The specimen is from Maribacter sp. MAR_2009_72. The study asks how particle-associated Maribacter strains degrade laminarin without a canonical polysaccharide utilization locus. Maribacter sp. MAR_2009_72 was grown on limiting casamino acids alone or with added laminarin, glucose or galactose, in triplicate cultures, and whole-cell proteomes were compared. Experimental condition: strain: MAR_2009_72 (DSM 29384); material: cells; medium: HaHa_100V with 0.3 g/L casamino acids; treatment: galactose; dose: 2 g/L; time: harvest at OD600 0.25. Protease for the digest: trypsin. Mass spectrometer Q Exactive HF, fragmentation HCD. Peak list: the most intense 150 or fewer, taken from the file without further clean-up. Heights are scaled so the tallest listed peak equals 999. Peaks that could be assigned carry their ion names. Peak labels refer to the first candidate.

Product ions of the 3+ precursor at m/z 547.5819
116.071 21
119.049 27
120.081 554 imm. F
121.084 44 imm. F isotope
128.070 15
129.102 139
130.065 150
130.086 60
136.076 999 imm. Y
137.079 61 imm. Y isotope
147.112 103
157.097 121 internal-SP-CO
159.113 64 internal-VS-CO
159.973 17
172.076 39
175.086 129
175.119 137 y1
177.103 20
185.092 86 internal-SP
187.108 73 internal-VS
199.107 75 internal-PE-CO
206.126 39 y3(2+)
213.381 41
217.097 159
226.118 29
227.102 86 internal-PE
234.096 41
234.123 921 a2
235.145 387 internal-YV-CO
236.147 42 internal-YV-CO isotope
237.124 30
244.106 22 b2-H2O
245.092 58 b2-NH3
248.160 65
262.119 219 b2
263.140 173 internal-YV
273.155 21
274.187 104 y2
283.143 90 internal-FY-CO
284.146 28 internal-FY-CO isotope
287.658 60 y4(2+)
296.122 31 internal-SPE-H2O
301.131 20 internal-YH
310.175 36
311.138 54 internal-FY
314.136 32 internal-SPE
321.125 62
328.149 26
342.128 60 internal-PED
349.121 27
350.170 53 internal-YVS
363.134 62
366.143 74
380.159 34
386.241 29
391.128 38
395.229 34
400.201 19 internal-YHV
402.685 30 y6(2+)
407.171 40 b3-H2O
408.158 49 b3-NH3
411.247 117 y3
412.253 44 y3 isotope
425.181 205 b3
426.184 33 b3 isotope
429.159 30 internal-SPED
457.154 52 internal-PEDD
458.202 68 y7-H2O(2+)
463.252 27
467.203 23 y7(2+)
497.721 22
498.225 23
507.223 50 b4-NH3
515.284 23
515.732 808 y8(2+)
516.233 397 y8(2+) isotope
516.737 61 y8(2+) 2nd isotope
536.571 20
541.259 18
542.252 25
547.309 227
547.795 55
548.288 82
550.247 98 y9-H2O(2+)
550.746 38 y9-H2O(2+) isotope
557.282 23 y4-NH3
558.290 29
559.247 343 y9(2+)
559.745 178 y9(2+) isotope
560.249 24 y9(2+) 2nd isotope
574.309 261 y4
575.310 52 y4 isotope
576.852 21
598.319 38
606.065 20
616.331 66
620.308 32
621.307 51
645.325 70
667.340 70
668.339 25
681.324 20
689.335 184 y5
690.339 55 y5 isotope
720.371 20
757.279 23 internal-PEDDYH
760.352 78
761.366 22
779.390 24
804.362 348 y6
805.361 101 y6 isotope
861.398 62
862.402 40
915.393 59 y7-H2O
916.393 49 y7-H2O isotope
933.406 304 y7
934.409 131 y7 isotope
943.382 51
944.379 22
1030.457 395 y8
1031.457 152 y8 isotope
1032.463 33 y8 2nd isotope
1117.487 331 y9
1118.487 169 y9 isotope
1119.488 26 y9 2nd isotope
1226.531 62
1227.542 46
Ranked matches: {"NFYVSPEDDYHVR": "almost certain"}
Theoretical neutral mass: 1639.7267 Da | Mass error: -1.7 ppm | Share of listed intensity explained: 78% | Cleavages seen: 11 of 12 | Order taken from the database: N1-F2